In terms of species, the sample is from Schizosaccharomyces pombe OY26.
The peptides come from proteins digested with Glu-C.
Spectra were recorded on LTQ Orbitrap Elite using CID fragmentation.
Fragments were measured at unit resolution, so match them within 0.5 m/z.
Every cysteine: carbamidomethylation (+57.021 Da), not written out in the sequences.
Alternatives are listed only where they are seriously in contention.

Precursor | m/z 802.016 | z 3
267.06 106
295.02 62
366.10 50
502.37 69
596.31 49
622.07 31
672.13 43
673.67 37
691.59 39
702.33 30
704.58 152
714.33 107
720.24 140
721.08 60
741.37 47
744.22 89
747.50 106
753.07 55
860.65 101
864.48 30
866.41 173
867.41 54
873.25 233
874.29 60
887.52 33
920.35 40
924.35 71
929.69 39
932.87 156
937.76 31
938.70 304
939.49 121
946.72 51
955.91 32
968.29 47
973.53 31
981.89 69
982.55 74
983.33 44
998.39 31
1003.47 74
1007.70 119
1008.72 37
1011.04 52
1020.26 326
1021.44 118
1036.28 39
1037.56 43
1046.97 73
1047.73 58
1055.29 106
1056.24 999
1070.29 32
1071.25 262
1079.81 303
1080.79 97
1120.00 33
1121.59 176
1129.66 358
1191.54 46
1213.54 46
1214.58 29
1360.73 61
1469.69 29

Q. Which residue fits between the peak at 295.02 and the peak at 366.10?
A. The gap comes to 71.08. The residue that fits is alanine (A), residue mass 71.04.

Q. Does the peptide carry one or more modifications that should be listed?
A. The answer is no.

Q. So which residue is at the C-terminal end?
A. E, glutamate.

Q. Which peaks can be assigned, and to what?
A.
866.41	y_8+
1003.47	y_9+
502.37	y_9++
1191.54	y_11+
596.31	y_11++
1469.69	y_13+
873.25	y_15++
938.70	y_16++
1020.26	y_17++
1055.29	y_18++
295.02	b_2+
366.10	b_3+
1213.54	b_9+
1007.70	b_16++
1079.81	b_18++
720.24	b_18+++
267.06	a_2+
867.41	y_8+ 13C
1214.58	b_9+ 13C

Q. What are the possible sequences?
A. YMAYMFKYDSTHGRFDGSVE
Confidence: very strong
Lower-ranked matches: none